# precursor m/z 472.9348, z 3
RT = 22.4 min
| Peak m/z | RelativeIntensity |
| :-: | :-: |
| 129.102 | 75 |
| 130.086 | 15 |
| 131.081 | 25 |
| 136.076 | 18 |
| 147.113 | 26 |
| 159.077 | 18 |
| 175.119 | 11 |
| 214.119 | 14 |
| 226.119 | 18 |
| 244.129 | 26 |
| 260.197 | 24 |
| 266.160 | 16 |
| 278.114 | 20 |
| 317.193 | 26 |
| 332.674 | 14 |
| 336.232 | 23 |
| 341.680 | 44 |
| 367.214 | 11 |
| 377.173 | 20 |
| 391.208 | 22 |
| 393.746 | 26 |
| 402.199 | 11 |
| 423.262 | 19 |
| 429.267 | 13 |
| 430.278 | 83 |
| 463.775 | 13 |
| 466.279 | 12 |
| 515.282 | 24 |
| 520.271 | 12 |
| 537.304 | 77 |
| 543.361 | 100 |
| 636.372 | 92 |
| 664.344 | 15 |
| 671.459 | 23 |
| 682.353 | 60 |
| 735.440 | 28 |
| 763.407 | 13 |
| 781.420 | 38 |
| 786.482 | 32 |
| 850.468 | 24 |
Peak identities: 129.102 -> y1-H2O; 130.086 -> y1-NH3; 136.076 -> imm Y; 147.113 -> y1; 214.119 -> internal VN; 260.197 -> y2; 266.160 -> b2; 278.114 -> internal NY; 332.674 -> b6-H2O²⁺; 341.680 -> b6²⁺; 367.214 -> b3; 423.262 -> y3; 466.279 -> b4; 537.304 -> y4; 636.372 -> y5; 664.344 -> b6-H2O; 682.353 -> b6; 735.440 -> y6; 763.407 -> b7-H2O; 781.420 -> b7; 850.468 -> y7
Rank 1: KHTVTDVVNYIK
Match confidence: secure, 99%
Precursor error: +3.7 ppm; Share of listed intensity explained: 55%; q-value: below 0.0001; From protein: UvrABC system protein A (Celly_2730, F0RAI4); Residues: 138-149; Species: Cellulophaga lytica; Observed mass: 1415.783 Da; Residues whose order the peaks leave open: K1-H2

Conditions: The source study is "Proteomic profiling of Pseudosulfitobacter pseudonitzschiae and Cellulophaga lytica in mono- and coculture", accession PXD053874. The study's record names Cellulophaga lytica and Pseudosulfitobacter pseudonitzschiae. The sample: material: cells from agar colonies; medium: RMAR agar (1.2% agar). The proteins were cleaved with trypsin. Run on Orbitrap Exploris 480, fragmented with HCD.